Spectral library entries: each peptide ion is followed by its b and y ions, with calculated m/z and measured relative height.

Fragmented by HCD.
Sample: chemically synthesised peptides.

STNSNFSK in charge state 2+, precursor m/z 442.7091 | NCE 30
147.113 32 y1+
189.087 41 b2+
234.145 27 y2+
303.130 3 b3+
381.213 20 y3+
399.193 3 y7++
495.256 12 y4+
582.288 45 y5+
696.331 100 y6+
797.379 9 y7+

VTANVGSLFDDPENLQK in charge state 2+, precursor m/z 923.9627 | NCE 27
147.113 5 y1+
201.123 10 b2+
272.160 2 b3+
275.171 8 y2+
386.203 43 b4+
388.255 5 y3+
485.272 28 b5+
502.298 8 y4+
542.293 4 b6+
629.325 3 b7+
631.341 1 y5+
728.394 58 y6+
731.365 3 y13++
742.409 5 b8+
788.386 2 y14++
823.905 4 y15++
843.421 17 y7+
874.429 2 y16++
889.478 2 b9+
958.448 30 y8+
1004.505 3 b10+
1105.516 54 y9+
1119.532 4 b11+
1218.600 21 y10+
1305.632 21 y11+
1345.627 7 b13+
1362.654 100 y12+
1461.722 14 y13+
1572.754 2 b15+
1575.765 4 y14+
1646.802 2 y15+

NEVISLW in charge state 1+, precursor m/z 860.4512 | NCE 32
205.097 13 y1+
244.093 79 b2+
318.181 9 y2+
343.161 100 b3+
456.245 5 b4+
543.277 7 b5+

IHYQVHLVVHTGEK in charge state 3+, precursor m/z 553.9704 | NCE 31
147.113 13 y1+
251.150 55 b2+
276.155 1 y2+
286.145 1 y5++
335.680 1 y6++
385.214 2 y7++
389.703 39 b6++
414.214 9 b3+
434.225 15 y4+
441.756 6 y8++
446.245 13 b7++
495.780 7 b8++
510.285 31 y9++
542.272 8 b4+
545.314 4 b9++
559.819 8 y10++
571.283 18 y5+
613.843 1 b10++
623.849 7 y11++
641.341 22 b5+
670.352 28 y6+
692.878 1 b12++
705.380 100 y12++
757.399 6 b13++
769.420 40 y7+
773.910 19 y13++
778.399 9 b6+
882.504 31 y8+
891.484 4 b7+
990.552 2 b8+
1019.563 13 y9+
1118.632 8 y10+

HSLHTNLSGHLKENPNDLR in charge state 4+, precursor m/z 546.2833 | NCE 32
175.119 10 y1+
225.098 19 b2+
238.124 15 b4++
288.203 100 y2+
288.648 12 b5++
307.666 16 y5++
338.182 7 b3+
345.670 49 b6++
402.212 13 b7++
460.572 7 y12+++
474.238 7 b9++
475.241 22 b4+
493.257 23 y8++
517.273 11 y4+
536.281 5 y14+++
542.768 22 b10++
549.799 7 y9++
569.964 6 y15+++
614.326 36 y5+
615.650 14 y16+++
618.328 12 y10++
632.310 20 b17+++
646.839 15 y11++
653.345 6 y17+++
682.356 12 y18+++
690.355 41 y12++
728.369 28 y6+
746.897 15 y13++
784.900 8 b14++
803.918 21 y14++
854.442 13 y15++
857.411 31 y7+
985.506 15 y8+
1098.590 9 y9+

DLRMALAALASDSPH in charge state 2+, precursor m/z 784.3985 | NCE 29
156.077 44 y1+
229.118 2 b2+
253.130 100 y2+
340.162 23 y3+
385.219 5 b3+
421.731 6 b8++
455.188 7 y4+
478.273 11 b9++
513.792 8 b10++
516.260 2 b4+
542.221 15 y5+
557.308 2 b11++
587.297 4 b5+
613.258 17 y6+
658.337 5 b13++
670.343 4 y13++
700.381 8 b6+
706.864 2 b14++
726.342 9 y7+
726.885 91 y14++
771.418 9 b7+
797.379 7 y8+
842.455 22 b8+
868.416 7 y9+
955.539 19 b9+
981.500 4 y10+
1026.576 17 b10+
1052.537 3 y11+
1113.609 11 b11+
1183.578 4 y12+
1228.635 52 b12+
1315.667 65 b13+
1412.720 2 b14+

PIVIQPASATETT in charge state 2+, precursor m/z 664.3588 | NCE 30
120.066 37 y1+
211.144 68 b2+
221.113 71 y2+
310.213 100 b3+
350.156 7 y3+
423.297 33 b4+
451.203 4 y4+
551.355 94 b5+
719.445 22 b7+
777.362 36 y8+
806.477 15 b8+
877.514 15 b9+
978.562 13 b10+
1107.604 13 b11+

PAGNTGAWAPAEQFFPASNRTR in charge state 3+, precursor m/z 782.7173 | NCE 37
169.097 69 b2+
175.119 27 y1+
226.119 39 b3+
276.167 10 y2+
340.162 23 b4+
401.220 15 y7++
432.268 3 y3+
441.209 6 b5+
474.754 6 y8++
498.231 5 b6+
548.288 6 y9++
569.268 7 b7+
612.318 26 y10++
633.343 5 y5+
676.839 9 y11++
704.380 3 y6+
712.357 6 y12++
755.347 3 b8+
760.884 100 y13++
796.402 52 y14++
801.433 35 y7+
826.384 7 b9+
889.442 35 y15++
924.961 18 y16++
948.501 13 y8+
953.471 41 y17++
1003.995 17 y18++
1061.017 5 y19++
1089.527 29 y20++
1095.569 8 y9+
1125.046 22 y21++
1223.628 6 y10+
1352.671 2 y11+
1423.708 3 y12+
1520.760 14 y13+
1591.798 3 y14+

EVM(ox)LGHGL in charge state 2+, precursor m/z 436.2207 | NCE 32
132.102 15 y1+
189.123 23 y2+
229.118 13 b2+
322.165 14 y6++
326.182 75 y3+
371.699 6 y7++
376.154 6 b3+
383.204 100 y4+
496.288 73 y5+
643.323 62 y6+
742.392 1 y7+

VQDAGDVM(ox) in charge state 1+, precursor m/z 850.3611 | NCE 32
166.053 81 y1+
228.134 78 b2+
265.122 84 y2+
343.161 100 b3+
414.198 24 b4+
437.170 28 y4+
471.220 11 b5+
508.207 19 y5+
586.247 56 b6+
623.234 15 y6+
685.315 17 b7+

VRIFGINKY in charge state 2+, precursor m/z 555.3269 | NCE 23
182.081 29 y1+
256.177 7 b2+
310.176 28 y2+
369.261 6 b3+
400.742 3 b7++
424.219 17 y3+
464.790 50 b8++
516.329 22 b4+
573.351 12 b5+
594.325 7 y5+
686.435 89 b6+
741.393 4 y6+
800.478 100 b7+
854.477 7 y7+
928.573 24 b8+

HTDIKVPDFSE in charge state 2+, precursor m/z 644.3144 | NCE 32
148.060 26 y1+
235.092 35 y2+
239.114 48 b2+
354.141 20 b3+
382.161 10 y3+
453.738 12 b8++
467.225 14 b4+
527.272 27 b9++
570.788 15 b10++
594.241 100 y5+
595.320 22 b5+
693.309 15 y6+
694.388 37 b6+
821.404 12 y7+
906.468 10 b8+
934.488 11 y8+
1049.515 21 y9+
1150.563 11 y10+